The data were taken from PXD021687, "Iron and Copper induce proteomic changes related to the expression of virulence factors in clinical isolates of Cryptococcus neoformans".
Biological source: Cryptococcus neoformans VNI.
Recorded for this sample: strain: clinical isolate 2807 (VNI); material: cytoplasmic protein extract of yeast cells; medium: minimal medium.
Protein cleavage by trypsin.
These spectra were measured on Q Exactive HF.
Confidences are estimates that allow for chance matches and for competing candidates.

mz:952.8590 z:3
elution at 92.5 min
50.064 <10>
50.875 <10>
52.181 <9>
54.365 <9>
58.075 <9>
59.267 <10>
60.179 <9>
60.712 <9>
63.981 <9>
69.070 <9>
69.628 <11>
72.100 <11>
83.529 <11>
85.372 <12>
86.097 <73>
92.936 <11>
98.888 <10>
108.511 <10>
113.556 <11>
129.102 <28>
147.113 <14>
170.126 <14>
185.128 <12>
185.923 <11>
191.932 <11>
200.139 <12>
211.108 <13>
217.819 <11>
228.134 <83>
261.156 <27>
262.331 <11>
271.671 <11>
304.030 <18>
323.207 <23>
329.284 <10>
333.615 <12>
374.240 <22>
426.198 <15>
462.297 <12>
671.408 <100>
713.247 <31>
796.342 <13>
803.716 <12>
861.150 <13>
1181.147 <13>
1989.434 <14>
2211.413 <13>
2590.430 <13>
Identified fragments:
y6 671.41
b2 228.13
L/I immonium 86.10
y1-H2O 129.10
y2 261.16
PPK internal 323.21
y3 374.24
PNVD internal 426.20
y1 147.11
b2-NH3 211.11
a2 200.14
Candidates, best first:
1. INPPKPEQVRPYEVLPNVDPSILNK | toss-up, 60%
Precursor neutral mass: 2855.555 Da